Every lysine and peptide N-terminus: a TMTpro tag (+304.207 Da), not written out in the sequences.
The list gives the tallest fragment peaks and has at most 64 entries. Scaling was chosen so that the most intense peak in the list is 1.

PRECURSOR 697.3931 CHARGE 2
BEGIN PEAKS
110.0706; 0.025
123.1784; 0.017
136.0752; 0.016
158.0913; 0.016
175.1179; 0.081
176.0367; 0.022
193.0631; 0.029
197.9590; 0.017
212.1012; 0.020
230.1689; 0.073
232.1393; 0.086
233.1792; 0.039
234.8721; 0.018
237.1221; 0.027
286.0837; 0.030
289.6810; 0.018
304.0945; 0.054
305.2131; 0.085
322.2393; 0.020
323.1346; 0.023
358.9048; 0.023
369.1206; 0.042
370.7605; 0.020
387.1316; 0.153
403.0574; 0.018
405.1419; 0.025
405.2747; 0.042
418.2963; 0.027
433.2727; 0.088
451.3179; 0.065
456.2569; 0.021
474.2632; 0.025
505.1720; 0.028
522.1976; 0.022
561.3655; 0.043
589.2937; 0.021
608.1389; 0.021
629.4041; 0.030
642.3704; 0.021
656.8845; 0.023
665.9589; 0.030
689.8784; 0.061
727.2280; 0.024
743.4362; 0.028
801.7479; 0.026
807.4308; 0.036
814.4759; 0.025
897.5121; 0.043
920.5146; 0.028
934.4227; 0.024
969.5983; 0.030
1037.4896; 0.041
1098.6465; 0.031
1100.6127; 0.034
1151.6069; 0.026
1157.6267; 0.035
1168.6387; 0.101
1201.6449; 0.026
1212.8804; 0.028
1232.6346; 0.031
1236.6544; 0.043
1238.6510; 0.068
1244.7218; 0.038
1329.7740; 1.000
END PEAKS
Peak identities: 175.12 is y1, 232.14 is y2, 474.26 is y4, 814.48 is y8, 433.27 is b1, 807.43 is b5, 920.51 is b6, 158.09 is y1-NH3, 456.26 is y4-H2O, 897.51 is y9-CH4SO, 743.44 is b5-CH4SO, 969.60 is b7-CH4SO, 1098.65 is b8-CH4SO, 1201.64 is b9-H2O, 405.27 is a1, 305.21 is cleaved tag
Proposed peptide: QM(ox)VGALLEGR
Est. probability: 0.90
Modifications: oxidation on M2
Formula: C53[13C]7H105N15[15N]2O18S
Error: -0.2 ppm
Intensity explained: 21%
Bond coverage: 6 of 9
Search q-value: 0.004
Precursor neutral mass: 1392.772 Da

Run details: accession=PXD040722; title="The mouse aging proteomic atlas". Taxon: Mus musculus. Sample conditions: strain: C57BL/6J; genotype: wild type; mixed in run: ages 6, 15, 24 and 30 months. Digestion was done with trypsin. Data acquired on Orbitrap Fusion Lumos.